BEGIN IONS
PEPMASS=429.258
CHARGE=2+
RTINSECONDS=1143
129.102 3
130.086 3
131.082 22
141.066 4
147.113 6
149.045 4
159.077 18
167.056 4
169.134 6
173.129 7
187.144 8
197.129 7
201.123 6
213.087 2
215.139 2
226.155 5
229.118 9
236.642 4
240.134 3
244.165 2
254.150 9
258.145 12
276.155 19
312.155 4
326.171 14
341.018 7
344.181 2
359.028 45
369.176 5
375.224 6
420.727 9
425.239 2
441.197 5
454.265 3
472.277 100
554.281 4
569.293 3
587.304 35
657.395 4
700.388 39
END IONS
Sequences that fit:
#1 KEKPVEK (0.85)
PTMs: none; Formula: C38H68N10O12; Monoisotopic mass: 856.5018 Da; Share of listed intensity explained: 38%; Observed mass: 856.501 Da; Order not fixed by the main ion series: K1-E2
Labelled peaks:
mz,ion
147.113,y1
276.155,y2
375.224,y3
472.277,y4
236.642,y4^2
258.145,b2
129.102,y1-H2O
130.086,y1-NH3
454.265,y4-H2O
240.134,b2-H2O
326.171,PVE internal

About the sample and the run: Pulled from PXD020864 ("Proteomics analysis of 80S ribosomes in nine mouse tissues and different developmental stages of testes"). Species: Mus musculus. Recorded for this sample: material: brain; time: adult; extract: 80S ribosome (monosome) proteins. The sample was digested using trypsin. Acquisition: HCD on Orbitrap Fusion Lumos.